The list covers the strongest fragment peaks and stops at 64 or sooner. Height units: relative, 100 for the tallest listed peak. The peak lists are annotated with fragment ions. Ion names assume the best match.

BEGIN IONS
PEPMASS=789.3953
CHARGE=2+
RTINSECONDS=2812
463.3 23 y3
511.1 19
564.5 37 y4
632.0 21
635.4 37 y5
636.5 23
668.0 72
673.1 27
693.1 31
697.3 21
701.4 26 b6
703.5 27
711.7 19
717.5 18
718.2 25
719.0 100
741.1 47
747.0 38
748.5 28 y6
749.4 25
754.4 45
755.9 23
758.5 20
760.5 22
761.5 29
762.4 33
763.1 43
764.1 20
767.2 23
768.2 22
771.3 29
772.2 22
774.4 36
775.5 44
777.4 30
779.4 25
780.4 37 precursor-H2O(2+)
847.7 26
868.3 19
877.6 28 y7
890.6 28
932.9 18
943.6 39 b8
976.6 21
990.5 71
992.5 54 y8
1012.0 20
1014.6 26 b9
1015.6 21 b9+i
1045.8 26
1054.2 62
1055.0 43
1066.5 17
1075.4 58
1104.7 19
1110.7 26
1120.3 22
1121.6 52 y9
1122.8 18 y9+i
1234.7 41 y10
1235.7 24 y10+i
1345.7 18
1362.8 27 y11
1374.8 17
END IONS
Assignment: SKQLEDELATM[Carbamidomethyl]QK - tentative, 55% / SKQLEDELATMQK[Carbamidomethyl] - doubtful, 20%
Localization is not certain.

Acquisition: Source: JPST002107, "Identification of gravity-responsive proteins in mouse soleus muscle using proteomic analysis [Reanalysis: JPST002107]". Origin (species): Mus musculus. Conditions of this sample: strain: C57BL/6J; material: soleus muscle; treatment: hypergravity. The digesting enzyme was trypsin. Run on LTQ Orbitrap Elite. Low-resolution MS/MS; allow 0.5 m/z on fragment masses.